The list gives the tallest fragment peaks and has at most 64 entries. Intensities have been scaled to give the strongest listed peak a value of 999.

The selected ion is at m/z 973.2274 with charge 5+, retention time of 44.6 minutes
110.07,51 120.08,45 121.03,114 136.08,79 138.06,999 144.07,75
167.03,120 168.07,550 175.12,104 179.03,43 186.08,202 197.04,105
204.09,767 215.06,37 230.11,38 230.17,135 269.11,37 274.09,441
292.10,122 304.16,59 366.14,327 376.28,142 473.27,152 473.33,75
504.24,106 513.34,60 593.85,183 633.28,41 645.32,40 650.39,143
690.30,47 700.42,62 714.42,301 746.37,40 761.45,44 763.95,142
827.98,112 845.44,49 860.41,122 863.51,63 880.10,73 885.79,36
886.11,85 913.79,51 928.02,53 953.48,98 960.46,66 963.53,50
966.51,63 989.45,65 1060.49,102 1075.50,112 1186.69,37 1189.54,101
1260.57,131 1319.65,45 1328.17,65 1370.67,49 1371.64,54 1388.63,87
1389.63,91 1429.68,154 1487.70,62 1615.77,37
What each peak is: 110.07 imm H, 120.08 imm F, 136.08 imm Y, 138.06 HexNAc fragment oxonium, 144.07 HexNAc fragment oxonium, 168.07 HexNAc-2H2O oxonium, 186.08 HexNAc-H2O oxonium, 204.09 HexNAc oxonium, 230.17 cleaved tag, 274.09 NeuAc-H2O oxonium, 292.10 NeuAc oxonium, 366.14 HexHexNAc oxonium, 376.28 y1, 513.34 y2, 633.28 b3, 746.37 b4, 761.45 y4, 845.44 b5, 885.79 Y0+++, 953.48 Y1+++, 960.46 b6, 1075.50 b7, 1328.17 Y0++
Candidate peptides:
  [+229.1629]-DQC[+57.0215]IVDDITYNVN[+2204.7724]DTFHK[+229.1629] at M+2	strong
Modifications: a TMT 6/10/11-plex tag on the N-terminus, carbamidomethylation on C3, an N-glycan of composition HexNAc4Hex5NeuAc2 on N13 and a TMT 6/10/11-plex tag on K18; Monoisotopic mass: 4859.0777 Da; Backbone bonds with an ion: 8 of 17; Protein match: Fibronectin (FN1, P02751); Measured neutral mass: 4861.101 Da (M+2 peak); Order taken from the database: D1-C3, I8-D14, T15-F16

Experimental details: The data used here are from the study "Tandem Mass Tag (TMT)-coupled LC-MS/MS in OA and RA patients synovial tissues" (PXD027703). Taxon: Homo sapiens. The sample: run type: fraction series; material: synovial tissue; mixed groups: rheumatoid arthritis pools and osteoarthritis pools; extract: high pH reversed-phase peptide fraction. Digestion of the proteins employed trypsin. The mass spectrometer used was Q Exactive, with HCD as the fragmentation method.